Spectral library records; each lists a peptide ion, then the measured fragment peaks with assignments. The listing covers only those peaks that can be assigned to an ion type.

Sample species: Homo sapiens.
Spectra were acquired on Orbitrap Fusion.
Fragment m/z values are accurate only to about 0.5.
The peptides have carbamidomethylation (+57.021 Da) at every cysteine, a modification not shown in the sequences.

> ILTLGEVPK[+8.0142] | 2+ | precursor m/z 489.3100
137.1	233	y1-H2O
155.1	171	y1
199.2	822	a2
227.1	269	b2
234.1	215	y2-H2O
252.2	999	y2
300.1	95	a3
310.2	115	b3-H2O
328.2	67	b3
351.2	162	y3
537.3	237	y5
538.3	64	y5 isotope
650.4	119	y6
651.3	57	y6 isotope
751.4	427	y7
752.4	145	y7 isotope
864.5	107	y8
865.5	58	y8 isotope
Confidence in the match: near certain

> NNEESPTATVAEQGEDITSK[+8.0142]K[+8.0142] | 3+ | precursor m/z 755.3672
201.1	651	a2
229.0	706	b2
341.1	335	b3-NH3
358.1	404	b3
470.1	258	b4-NH3
479.3	393	y4
592.4	271	y5
711.4	319	y13++
746.6	365	y14++
788.3	244	y15-H2O++
797.5	250	y15++
846.1	853	y16++
889.6	458	y17++
893.4	624	y8
894.4	321	y8 isotope
1004.5	266	y9-NH3
1021.5	295	y9
1150.5	497	y10
1221.5	999	y11
1222.5	627	y11 isotope
1320.6	347	y12
1321.6	237	y12 isotope
1421.6	334	y13
1422.6	235	y13 isotope
Confidence in the match: near certain

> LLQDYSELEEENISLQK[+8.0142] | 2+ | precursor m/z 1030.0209
199.1	687	a2
227.2	514	b2
265.2	225	y2-H2O
266.2	310	y2-NH3
283.2	262	y2
327.2	172	a3
355.2	226	b3
396.2	211	y3
470.3	304	b4
483.3	999	y4
484.3	248	y4 isotope
596.4	246	y5
605.2	209	a5
615.2	170	b5-H2O
710.4	418	y6
822.4	374	y7-NH3
823.4	162	y7-NH3 isotope
839.4	380	y7
968.5	405	y8
969.4	193	y8 isotope
1079.5	198	y9-H2O
1097.5	541	y9
1098.5	300	y9 isotope
1210.5	490	y10
1211.6	378	y10 isotope
1339.6	194	y11
1426.6	544	y12
1427.6	383	y12 isotope
Confidence in the match: near certain

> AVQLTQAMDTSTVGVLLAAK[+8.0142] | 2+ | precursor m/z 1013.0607
171.1	316	b2
226.2	220	y2
297.2	198	y3
299.1	999	b3
410.2	205	y4
412.2	228	b4
495.3	181	b5-H2O
513.2	187	b5
523.3	358	y5
524.3	131	y5 isotope
622.4	117	y6
679.4	445	y7
680.5	132	y7 isotope
712.4	234	b7
778.5	163	y8
879.5	121	y9
966.6	215	y10
1067.6	262	y11
1068.6	130	y11 isotope
1182.6	493	y12
1183.6	212	y12 isotope
1296.6	158	y13-NH3
1313.6	594	y13
1314.6	274	y13 isotope
1384.7	539	y14
1385.7	294	y14 isotope
1512.7	436	y15
1513.8	200	y15 isotope
1613.8	287	y16
1614.7	268	y16 isotope
Confidence in the match: near certain